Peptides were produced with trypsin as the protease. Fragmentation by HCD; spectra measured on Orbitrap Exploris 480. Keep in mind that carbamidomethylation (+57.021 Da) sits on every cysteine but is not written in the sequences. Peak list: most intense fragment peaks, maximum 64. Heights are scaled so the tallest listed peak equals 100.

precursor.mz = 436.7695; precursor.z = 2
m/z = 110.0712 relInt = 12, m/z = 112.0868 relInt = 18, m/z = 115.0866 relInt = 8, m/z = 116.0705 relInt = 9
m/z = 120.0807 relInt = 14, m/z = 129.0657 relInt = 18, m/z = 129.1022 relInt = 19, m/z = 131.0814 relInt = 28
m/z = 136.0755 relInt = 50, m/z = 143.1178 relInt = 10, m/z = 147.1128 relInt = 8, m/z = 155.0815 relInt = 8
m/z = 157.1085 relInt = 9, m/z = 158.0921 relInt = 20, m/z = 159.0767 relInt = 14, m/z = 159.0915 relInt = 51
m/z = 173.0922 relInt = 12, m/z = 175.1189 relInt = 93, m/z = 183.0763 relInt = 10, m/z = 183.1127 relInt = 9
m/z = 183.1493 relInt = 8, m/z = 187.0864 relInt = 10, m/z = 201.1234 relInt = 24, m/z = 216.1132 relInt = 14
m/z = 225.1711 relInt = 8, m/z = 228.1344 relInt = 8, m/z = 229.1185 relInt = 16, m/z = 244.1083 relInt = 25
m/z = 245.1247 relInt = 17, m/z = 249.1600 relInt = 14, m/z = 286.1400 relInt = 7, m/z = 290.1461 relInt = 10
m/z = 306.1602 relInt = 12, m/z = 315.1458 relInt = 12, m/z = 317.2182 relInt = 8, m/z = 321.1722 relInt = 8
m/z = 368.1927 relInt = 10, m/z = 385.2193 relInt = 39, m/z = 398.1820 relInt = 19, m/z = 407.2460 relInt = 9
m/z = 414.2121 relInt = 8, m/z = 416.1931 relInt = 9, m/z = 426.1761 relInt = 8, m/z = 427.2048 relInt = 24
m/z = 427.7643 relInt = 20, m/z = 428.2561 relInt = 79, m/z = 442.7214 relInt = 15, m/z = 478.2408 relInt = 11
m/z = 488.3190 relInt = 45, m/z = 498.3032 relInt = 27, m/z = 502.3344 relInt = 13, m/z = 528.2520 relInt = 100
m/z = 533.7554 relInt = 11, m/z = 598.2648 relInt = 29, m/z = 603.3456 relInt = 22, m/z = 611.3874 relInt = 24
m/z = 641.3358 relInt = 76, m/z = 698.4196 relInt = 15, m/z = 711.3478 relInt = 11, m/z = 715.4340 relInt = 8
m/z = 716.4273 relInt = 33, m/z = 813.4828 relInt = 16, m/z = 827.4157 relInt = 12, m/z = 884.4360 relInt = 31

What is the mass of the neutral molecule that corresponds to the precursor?
The expression (m/z − 1.00728) × 2 evaluates to 871.524 Da.

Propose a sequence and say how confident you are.
RLDLLSR
Chance of being right: 99%
Alternatives: none in contention

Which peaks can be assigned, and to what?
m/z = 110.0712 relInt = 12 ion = none, m/z = 112.0868 relInt = 18 ion = R-NH3 immonium, m/z = 115.0866 relInt = 8 ion = none, m/z = 116.0705 relInt = 9 ion = none
m/z = 120.0807 relInt = 14 ion = none, m/z = 129.0657 relInt = 18 ion = none, m/z = 129.1022 relInt = 19 ion = none, m/z = 131.0814 relInt = 28 ion = none
m/z = 136.0755 relInt = 50 ion = none, m/z = 143.1178 relInt = 10 ion = none, m/z = 147.1128 relInt = 8 ion = none, m/z = 155.0815 relInt = 8 ion = none
m/z = 157.1085 relInt = 9 ion = y1-H2O, m/z = 158.0921 relInt = 20 ion = y1-NH3, m/z = 159.0767 relInt = 14 ion = none, m/z = 159.0915 relInt = 51 ion = none
m/z = 173.0922 relInt = 12 ion = none, m/z = 175.1189 relInt = 93 ion = y1, m/z = 183.0763 relInt = 10 ion = none, m/z = 183.1127 relInt = 9 ion = none
m/z = 183.1493 relInt = 8 ion = none, m/z = 187.0864 relInt = 10 ion = none, m/z = 201.1234 relInt = 24 ion = none, m/z = 216.1132 relInt = 14 ion = none
m/z = 225.1711 relInt = 8 ion = none, m/z = 228.1344 relInt = 8 ion = none, m/z = 229.1185 relInt = 16 ion = none, m/z = 244.1083 relInt = 25 ion = none
m/z = 245.1247 relInt = 17 ion = y2-NH3, m/z = 249.1600 relInt = 14 ion = none, m/z = 286.1400 relInt = 7 ion = none, m/z = 290.1461 relInt = 10 ion = none
m/z = 306.1602 relInt = 12 ion = none, m/z = 315.1458 relInt = 12 ion = none, m/z = 317.2182 relInt = 8 ion = none, m/z = 321.1722 relInt = 8 ion = none
m/z = 368.1927 relInt = 10 ion = b3-NH3, m/z = 385.2193 relInt = 39 ion = b3, m/z = 398.1820 relInt = 19 ion = none, m/z = 407.2460 relInt = 9 ion = none
m/z = 414.2121 relInt = 8 ion = none, m/z = 416.1931 relInt = 9 ion = none, m/z = 426.1761 relInt = 8 ion = none, m/z = 427.2048 relInt = 24 ion = none
m/z = 427.7643 relInt = 20 ion = precursor-H2O 2+, m/z = 428.2561 relInt = 79 ion = precursor-NH3 2+, m/z = 442.7214 relInt = 15 ion = none, m/z = 478.2408 relInt = 11 ion = none
m/z = 488.3190 relInt = 45 ion = y4, m/z = 498.3032 relInt = 27 ion = b4, m/z = 502.3344 relInt = 13 ion = none, m/z = 528.2520 relInt = 100 ion = none
m/z = 533.7554 relInt = 11 ion = none, m/z = 598.2648 relInt = 29 ion = none, m/z = 603.3456 relInt = 22 ion = y5, m/z = 611.3874 relInt = 24 ion = b5
m/z = 641.3358 relInt = 76 ion = none, m/z = 698.4196 relInt = 15 ion = b6, m/z = 711.3478 relInt = 11 ion = none, m/z = 715.4340 relInt = 8 ion = none
m/z = 716.4273 relInt = 33 ion = y6, m/z = 813.4828 relInt = 16 ion = none, m/z = 827.4157 relInt = 12 ion = none, m/z = 884.4360 relInt = 31 ion = none

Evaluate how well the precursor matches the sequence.
Theoretical m/z = 436.7693, thus error = +0.6 ppm.

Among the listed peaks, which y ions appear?
y1, y4, y5 and y6.

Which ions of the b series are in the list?
b3, b4, b5 and b6.